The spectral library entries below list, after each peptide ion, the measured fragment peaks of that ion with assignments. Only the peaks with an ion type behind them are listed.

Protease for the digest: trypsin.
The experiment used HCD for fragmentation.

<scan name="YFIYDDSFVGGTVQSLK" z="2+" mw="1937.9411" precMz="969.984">
<peak_list>
<ion mz="216.10" intensity="9" annotation="internal QS"/>
<ion mz="283.15" intensity="84" annotation="a2+"/>
<ion mz="311.14" intensity="100" annotation="b2+"/>
<ion mz="347.23" intensity="12" annotation="y3+"/>
<ion mz="424.23" intensity="11" annotation="b3+"/>
<ion mz="475.29" intensity="18" annotation="y4+"/>
<ion mz="574.36" intensity="9" annotation="y5+"/>
<ion mz="789.45" intensity="70" annotation="y8+"/>
<ion mz="888.51" intensity="24" annotation="y9+"/>
<ion mz="1035.58" intensity="17" annotation="y10+"/>
<ion mz="1122.62" intensity="17" annotation="y11+"/>
<ion mz="1237.64" intensity="21" annotation="y12+"/>
<ion mz="1352.67" intensity="35" annotation="y13+"/>
<ion mz="1515.73" intensity="41" annotation="y14+"/>
</peak_list>
</scan>
Confidence: high

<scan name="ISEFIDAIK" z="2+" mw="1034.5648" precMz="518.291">
<peak_list>
<ion mz="120.08" intensity="100" annotation="immonium F"/>
<ion mz="129.10" intensity="68" annotation="y1-H2O+"/>
<ion mz="130.09" intensity="22" annotation="y1-NH3+"/>
<ion mz="147.11" intensity="48" annotation="y1+"/>
<ion mz="173.13" intensity="38" annotation="a2+"/>
<ion mz="183.11" intensity="15" annotation="b2-H2O+"/>
<ion mz="201.12" intensity="24" annotation="b2+"/>
<ion mz="260.20" intensity="9" annotation="y2+"/>
<ion mz="331.23" intensity="13" annotation="y3+"/>
<ion mz="446.26" intensity="17" annotation="y4+"/>
<ion mz="559.35" intensity="10" annotation="y5+"/>
<ion mz="706.41" intensity="20" annotation="y6+"/>
<ion mz="835.45" intensity="28" annotation="y7+"/>
<ion mz="922.49" intensity="53" annotation="y8+"/>
</peak_list>
</scan>
Confidence: high